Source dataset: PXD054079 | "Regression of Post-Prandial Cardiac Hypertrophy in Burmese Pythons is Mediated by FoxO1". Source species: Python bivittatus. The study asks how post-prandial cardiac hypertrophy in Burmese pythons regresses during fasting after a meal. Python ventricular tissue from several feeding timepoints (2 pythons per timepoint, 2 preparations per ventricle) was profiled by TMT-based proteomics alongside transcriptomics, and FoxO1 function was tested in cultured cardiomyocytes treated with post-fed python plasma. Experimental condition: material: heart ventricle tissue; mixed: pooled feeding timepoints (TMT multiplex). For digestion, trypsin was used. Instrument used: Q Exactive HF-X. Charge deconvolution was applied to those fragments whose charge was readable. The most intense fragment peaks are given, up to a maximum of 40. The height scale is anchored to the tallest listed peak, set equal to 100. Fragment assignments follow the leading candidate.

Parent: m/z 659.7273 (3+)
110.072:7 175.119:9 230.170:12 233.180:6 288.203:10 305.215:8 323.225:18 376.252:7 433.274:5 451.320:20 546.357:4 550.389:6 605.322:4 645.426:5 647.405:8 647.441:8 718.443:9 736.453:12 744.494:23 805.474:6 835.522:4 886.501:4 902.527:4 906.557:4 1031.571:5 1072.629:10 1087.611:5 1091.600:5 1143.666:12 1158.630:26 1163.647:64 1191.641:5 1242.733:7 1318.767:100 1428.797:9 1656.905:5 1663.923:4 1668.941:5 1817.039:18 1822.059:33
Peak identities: y1 451.32; y2 550.39; y3 647.44; y4 744.49; b4 647.41; b5 718.44; b6 805.47; b9 1091.60; whole tag 305.22
Rank 1: (+304.21)-TVAAASSQAAAPPVK(+304.21)
Conf.: 0.99
Modifications: a TMTpro tag on the N-terminus and a TMTpro tag on K15
Bond coverage: 8 of 14
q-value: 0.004
Source protein: Acetyltransferase component of pyruvate dehydrogenase complex (DLAT, A0A9F5ITD0)
Taxon: Python bivittatus
Observed mass: 1976.160 Da
Stretches of unproven order: T1-A4, S7-A9